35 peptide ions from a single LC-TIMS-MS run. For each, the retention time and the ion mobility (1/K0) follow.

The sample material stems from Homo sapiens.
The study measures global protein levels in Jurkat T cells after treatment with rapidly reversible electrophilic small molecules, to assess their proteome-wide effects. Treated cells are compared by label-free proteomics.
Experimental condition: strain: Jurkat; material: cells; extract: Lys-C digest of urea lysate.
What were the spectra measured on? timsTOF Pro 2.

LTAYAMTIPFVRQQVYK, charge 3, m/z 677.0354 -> 1/K0 0.888, RT 39.5 min
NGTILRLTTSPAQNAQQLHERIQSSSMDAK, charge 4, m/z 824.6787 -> 1/K0 1.008, RT 31.0 min
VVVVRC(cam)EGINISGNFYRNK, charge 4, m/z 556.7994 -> 1/K0 0.862, RT 30.3 min
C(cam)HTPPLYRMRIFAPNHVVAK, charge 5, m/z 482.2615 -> 1/K0 0.807, RT 28.4 min
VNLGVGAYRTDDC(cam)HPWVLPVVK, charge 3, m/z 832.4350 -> 1/K0 1.065, RT 37.7 min
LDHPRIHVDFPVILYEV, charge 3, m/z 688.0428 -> 1/K0 0.867, RT 44.2 min
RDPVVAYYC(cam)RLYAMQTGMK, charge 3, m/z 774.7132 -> 1/K0 0.967, RT 35.4 min
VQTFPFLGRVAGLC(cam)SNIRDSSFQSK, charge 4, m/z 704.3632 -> 1/K0 0.929, RT 39.9 min
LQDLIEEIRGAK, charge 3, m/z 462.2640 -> 1/K0 0.716, RT 33.6 min
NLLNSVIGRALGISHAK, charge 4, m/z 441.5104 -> 1/K0 0.735, RT 41.6 min
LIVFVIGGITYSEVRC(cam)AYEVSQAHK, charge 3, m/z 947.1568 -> 1/K0 1.144, RT 46.7 min
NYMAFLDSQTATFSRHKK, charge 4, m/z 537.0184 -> 1/K0 0.780, RT 31.7 min
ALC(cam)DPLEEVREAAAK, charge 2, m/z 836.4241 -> 1/K0 1.059, RT 34.9 min
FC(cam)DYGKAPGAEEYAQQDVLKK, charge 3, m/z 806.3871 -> 1/K0 1.005, RT 26.8 min
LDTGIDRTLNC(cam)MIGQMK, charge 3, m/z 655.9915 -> 1/K0 0.815, RT 39.9 min
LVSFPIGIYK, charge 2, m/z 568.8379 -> 1/K0 0.856, RT 40.5 min
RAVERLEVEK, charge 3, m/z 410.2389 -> 1/K0 0.718, RT 16.9 min
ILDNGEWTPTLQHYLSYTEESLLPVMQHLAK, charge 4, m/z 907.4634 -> 1/K0 1.095, RT 53.9 min
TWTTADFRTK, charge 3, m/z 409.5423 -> 1/K0 0.708, RT 25.8 min
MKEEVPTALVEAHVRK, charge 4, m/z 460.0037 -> 1/K0 0.712, RT 25.6 min
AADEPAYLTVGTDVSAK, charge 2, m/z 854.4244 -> 1/K0 1.057, RT 31.8 min
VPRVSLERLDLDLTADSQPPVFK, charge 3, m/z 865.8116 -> 1/K0 0.956, RT 39.7 min
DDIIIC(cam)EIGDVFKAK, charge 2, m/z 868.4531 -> 1/K0 1.112, RT 46.2 min
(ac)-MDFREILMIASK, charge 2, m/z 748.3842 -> 1/K0 0.992, RT 52.8 min
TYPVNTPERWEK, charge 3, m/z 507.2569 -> 1/K0 0.790, RT 25.0 min
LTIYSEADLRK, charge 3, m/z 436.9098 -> 1/K0 0.727, RT 27.2 min
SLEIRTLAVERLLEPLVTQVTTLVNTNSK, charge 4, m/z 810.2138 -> 1/K0 0.895, RT 55.2 min
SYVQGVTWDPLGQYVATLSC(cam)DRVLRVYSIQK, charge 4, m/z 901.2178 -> 1/K0 1.054, RT 47.1 min
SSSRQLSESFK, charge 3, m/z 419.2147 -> 1/K0 0.724, RT 19.2 min
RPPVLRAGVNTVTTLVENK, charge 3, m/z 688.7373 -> 1/K0 0.888, RT 31.7 min
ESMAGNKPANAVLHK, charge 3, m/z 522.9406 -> 1/K0 0.780, RT 18.2 min
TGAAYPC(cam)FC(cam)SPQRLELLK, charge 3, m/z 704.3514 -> 1/K0 0.905, RT 35.8 min
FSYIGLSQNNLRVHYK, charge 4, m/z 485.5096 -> 1/K0 0.761, RT 30.9 min
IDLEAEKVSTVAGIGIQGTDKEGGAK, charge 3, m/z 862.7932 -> 1/K0 1.103, RT 31.8 min
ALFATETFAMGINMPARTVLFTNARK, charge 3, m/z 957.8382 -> 1/K0 1.154, RT 43.4 min